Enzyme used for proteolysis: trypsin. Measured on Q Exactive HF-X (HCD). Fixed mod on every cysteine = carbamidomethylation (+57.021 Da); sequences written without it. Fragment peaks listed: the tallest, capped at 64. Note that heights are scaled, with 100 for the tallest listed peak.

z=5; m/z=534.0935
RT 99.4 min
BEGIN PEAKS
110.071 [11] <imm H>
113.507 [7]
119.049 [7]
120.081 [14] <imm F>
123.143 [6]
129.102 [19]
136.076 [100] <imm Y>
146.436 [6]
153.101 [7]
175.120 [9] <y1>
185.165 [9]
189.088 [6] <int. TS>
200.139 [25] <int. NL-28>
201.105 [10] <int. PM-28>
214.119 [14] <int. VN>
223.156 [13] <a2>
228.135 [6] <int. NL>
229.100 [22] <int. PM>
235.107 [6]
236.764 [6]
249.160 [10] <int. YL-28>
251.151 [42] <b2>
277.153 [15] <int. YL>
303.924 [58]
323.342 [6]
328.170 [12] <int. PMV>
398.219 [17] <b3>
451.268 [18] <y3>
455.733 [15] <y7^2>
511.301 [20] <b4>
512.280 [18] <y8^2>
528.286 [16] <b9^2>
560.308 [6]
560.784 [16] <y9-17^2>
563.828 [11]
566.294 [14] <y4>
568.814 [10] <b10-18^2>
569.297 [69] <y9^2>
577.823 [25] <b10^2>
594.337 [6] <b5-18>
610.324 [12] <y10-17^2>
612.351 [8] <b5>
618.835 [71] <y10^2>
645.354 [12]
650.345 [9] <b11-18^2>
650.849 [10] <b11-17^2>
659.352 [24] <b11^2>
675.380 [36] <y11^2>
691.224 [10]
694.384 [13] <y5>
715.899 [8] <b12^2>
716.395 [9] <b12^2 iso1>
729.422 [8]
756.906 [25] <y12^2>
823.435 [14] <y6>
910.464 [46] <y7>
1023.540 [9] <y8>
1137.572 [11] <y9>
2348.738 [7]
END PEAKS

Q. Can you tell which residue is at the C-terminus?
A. Arginine, i.e. R.

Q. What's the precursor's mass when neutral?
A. 2665.431 Da, where the mass equals 5 times (m/z − 1.00728).

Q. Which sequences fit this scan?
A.
1. HLFLTSKPMVYLVNLSEKDYIR (0.99)